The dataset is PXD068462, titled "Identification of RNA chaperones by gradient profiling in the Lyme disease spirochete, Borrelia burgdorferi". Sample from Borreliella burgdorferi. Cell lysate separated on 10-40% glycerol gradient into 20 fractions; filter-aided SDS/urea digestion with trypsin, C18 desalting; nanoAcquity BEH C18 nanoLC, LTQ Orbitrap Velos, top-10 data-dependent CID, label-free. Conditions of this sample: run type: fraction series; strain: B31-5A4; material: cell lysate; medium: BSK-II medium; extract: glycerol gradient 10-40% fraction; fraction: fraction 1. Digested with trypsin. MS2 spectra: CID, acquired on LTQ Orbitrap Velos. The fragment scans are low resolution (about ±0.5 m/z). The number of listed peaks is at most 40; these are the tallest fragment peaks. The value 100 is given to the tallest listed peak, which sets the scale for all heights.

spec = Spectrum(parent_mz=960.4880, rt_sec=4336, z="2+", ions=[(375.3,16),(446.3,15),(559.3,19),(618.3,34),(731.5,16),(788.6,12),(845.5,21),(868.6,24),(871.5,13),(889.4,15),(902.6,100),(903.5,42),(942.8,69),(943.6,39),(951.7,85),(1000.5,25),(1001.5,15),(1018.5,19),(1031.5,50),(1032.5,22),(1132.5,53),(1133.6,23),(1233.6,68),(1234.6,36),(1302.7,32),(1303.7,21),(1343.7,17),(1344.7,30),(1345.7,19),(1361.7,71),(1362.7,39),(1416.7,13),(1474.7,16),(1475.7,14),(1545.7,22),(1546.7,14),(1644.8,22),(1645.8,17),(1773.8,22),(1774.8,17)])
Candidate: AINFIQTTEGNLNEVEK
Certainty: 0.99
Formula: C83H134N22O30; Theoretical neutral mass: 1918.9636 Da; Precursor error: -1.1 ppm; Bond coverage: 14 of 16; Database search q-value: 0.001; From protein: Flagellar filament 41 kDa core protein (fla, P11089); Residues: 69-85; Species: Borreliella burgdorferi
What each peak is:
mz,ion
902.6,y8
951.7,p-18^2+
1361.7,y12
1233.6,y11
1132.5,y10
1031.5,y9
903.5,y8 13C
1362.7,y12 13C
1234.6,y11 13C
618.3,y5
1302.7,b12
1344.7,y12-17
1000.5,b9-18
868.6,y15^2+
1133.6,y10 13C
1032.5,y9 13C
1773.8,b16
1545.7,b14
1644.8,b15
1303.7,b12 13C
845.5,y7
1018.5,b9
1345.7,y12-17 13C
559.3,b5
1645.8,b15 13C
1343.7,y12-18
1774.8,b16 13C
375.3,y3
731.5,y6
1474.7,y13
446.3,b4
889.4,b8
1546.7,b14 13C
1475.7,y13 13C
871.5,b8-18
1416.7,b13
788.6,b7